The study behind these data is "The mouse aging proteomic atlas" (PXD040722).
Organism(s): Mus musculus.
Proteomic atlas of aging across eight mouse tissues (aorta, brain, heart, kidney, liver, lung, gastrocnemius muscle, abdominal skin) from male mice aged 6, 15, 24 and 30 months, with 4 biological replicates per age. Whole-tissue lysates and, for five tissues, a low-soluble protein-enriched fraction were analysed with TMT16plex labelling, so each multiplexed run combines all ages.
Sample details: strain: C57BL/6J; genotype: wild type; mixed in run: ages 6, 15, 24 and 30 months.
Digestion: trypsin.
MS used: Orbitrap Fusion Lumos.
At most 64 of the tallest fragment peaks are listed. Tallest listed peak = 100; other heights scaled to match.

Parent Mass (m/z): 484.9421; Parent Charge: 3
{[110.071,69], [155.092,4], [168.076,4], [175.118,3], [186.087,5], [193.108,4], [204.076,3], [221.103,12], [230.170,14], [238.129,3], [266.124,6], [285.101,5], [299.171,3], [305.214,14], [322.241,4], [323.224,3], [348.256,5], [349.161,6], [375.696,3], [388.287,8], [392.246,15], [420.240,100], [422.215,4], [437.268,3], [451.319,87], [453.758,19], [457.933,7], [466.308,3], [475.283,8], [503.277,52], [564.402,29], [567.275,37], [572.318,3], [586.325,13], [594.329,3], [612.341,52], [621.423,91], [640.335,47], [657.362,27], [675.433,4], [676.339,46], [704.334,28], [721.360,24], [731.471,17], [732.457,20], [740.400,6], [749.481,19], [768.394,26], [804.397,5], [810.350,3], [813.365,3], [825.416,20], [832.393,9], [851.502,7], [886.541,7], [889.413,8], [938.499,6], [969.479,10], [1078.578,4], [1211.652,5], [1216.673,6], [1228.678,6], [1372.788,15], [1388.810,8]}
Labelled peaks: 451.32 y1 +K(tmtpro) | 564.40 y2 +L | 621.42 y3 +G | 749.48 y4 +Q | 886.54 y5 +H | 420.24 b1 +(tmtpro)-D | 567.28 b2 +M(ox) | 704.33 b3 +H | 832.39 b4 +Q | 889.41 b5 +G | 731.47 y4-H2O | 732.46 y4-NH3 | 503.28 b2-CH4SO | 640.34 b3-CH4SO | 768.39 b4-CH4SO | 825.42 b5-CH4SO | 938.50 b6-CH4SO | 392.25 a1 | 676.34 a3 | 804.40 a4 | 186.09 int. QG | 238.13 int. HQ-CO | 266.12 int. HQ | 285.10 int. M(ox)H | 299.17 int. QGL | 110.07 imm(H) | 305.21 cleaved tag
Top candidate: (tmtpro)-DM(ox)HQGLK(tmtpro)
ID confidence: near certain, 99%
Precursor error: -0.5 ppm; Cleavages seen: 6 of 6; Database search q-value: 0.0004; Protein match: Transmembrane and coiled-coil domains protein 1 (Tmcc1, Q69ZZ6); Protein positions: 320-326; Species: Mus musculus